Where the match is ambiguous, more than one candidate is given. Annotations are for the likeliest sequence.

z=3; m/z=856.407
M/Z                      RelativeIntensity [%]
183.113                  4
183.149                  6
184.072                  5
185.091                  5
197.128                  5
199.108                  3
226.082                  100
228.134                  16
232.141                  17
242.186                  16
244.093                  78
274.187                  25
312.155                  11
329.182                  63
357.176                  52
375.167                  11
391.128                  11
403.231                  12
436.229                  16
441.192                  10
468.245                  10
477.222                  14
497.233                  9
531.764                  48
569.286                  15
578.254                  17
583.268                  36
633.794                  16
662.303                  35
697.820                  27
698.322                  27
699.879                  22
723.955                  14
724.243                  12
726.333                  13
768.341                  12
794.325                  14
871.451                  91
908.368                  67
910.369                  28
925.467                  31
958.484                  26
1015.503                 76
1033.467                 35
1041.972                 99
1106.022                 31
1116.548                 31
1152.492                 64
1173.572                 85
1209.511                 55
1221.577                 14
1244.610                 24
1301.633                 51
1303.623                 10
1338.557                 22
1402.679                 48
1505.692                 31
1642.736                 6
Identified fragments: 185.091 is internal SP, 226.082 is b2-H2O, 228.134 is internal NL, 242.186 is internal LK, 244.093 is b2, 274.187 is y2, 312.155 is internal PDV, 329.182 is a3, 357.176 is b3, 403.231 is y3, 436.229 is y7^2, 468.245 is b4-NH3, 531.764 is b9^2, 578.254 is internal PDVEH, 583.268 is b10^2, 633.794 is b11^2, 662.303 is b12^2, 697.820 is b13^2, 698.322 is b13^2 isotope, 726.333 is b14^2, 768.341 is b15-NH3^2, 871.451 is y7, 925.467 is b8, 958.484 is y8, 1015.503 is y9, 1033.467 is y20-NH3^2, 1041.972 is y20^2, 1106.022 is y21^2, 1116.548 is y10, 1173.572 is y11, 1244.610 is y12, 1301.633 is y13, 1402.679 is y14, 1505.692 is y15, 1642.736 is y16
Candidate: [Acetyl]-SNLKPDVEHCTGAGTGSPLEEEVR
Est. probability: 99%
Lower-ranked matches: none
Mods: acetylation on the N-terminus | Chemical formula: C106H171N31O41S | Calculated monoisotopic mass: 2566.1969 Da | Explained intensity: 75% | Bonds covered: 15 of 23 | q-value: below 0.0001 | Organism: Mus musculus

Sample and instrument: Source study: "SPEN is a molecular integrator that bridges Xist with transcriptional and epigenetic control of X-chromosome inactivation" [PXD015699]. Origin (species): Mus musculus. The study asks how the Xist-binding protein SPEN mediates gene silencing during X-chromosome loss of activity in mouse embryos and embryonic stem cells. Proteomics after GFP-trap pull-down from nuclear extracts was used to identify protein partners of SPEN's SPOC domain. Sample details: material: nuclear extract; extract: GFP-trap immunoprecipitate. Peptides were produced with trypsin as the protease. These are HCD spectra acquired on Q Exactive HF-X.